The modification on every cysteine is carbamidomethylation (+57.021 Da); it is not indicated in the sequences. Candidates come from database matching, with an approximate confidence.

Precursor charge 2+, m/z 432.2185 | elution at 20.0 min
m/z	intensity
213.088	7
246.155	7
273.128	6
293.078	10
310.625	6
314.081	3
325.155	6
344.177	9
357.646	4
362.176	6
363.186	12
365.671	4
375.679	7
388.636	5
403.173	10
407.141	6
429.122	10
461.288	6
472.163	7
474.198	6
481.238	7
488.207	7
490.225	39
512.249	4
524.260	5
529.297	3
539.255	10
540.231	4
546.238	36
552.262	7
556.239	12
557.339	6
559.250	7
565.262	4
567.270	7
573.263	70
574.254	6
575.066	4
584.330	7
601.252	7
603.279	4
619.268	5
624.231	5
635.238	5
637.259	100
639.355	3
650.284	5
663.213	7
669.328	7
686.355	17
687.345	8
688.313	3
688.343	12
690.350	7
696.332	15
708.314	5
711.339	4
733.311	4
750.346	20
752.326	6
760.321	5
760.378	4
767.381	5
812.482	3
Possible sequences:
- LLM(+15.99)EDAR | very likely
Molecular formula: C35H62N10O13S; Theoretical neutral mass: 862.4219 Da; Error: +0.7 ppm; Share of listed intensity explained: 39%; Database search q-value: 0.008; From protein: Type I secretion outer membrane protein RsaFa (rsaFa, A0A0H3C731); Protein's organism: Caulobacter vibrioides; Neutral mass: 862.422 Da; Order not fixed by the main ion series: E4-D5, A6-R7
Peaks accounted for:
m/z 637.259: y5
m/z 573.263: y5-CH4SO
m/z 490.225: y4
m/z 750.346: y6
m/z 246.155: y2
m/z 375.679: y6(2+)
m/z 310.625: y5-NH3(2+)
m/z 733.311: y6-NH3

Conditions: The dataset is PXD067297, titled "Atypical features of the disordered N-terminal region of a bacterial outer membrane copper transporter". organism=Caulobacter vibrioides NA1000. Sample details: strain: NA1000; medium: PYE. Proteolysis: trypsin. Spectra from timsTOF Pro.